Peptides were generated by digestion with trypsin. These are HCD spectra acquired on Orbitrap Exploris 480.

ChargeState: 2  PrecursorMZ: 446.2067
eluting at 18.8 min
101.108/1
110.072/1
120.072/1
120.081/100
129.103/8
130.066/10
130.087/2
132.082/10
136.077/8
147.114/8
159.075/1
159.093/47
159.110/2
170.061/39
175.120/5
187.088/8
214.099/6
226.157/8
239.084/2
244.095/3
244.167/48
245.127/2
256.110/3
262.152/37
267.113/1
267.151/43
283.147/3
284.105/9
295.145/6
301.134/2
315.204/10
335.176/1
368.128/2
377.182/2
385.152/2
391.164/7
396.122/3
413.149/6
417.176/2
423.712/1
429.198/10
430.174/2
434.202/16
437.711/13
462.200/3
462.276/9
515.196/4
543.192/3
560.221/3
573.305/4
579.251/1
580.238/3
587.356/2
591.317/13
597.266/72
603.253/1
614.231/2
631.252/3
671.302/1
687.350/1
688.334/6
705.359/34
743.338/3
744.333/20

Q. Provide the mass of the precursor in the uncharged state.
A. 890.399 Da, which is the difference m/z − 1.00728 multiplied by 2.

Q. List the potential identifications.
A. FFYGDSR
Confidence: 99%

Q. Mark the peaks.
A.
- y1, 175.120
- y2, 262.152
- y3, 377.182
- y4, 434.202
- y5, 597.266
- y6, 744.333
- b2, 295.145
- y2-NH3, 245.127
- y4-NH3, 417.176
- y5-H2O, 579.251
- y5-NH3, 580.238
- a2, 267.151
- Imm-F, 120.081
- Imm-Y, 136.077
Likely co-fragmented peptide: WNEFAPK (2+, m/z 446.22): y1 147.114, y2 244.167, b2 301.134, y3 315.204, b3 430.174, y4 462.276, y5 591.317, y6 705.359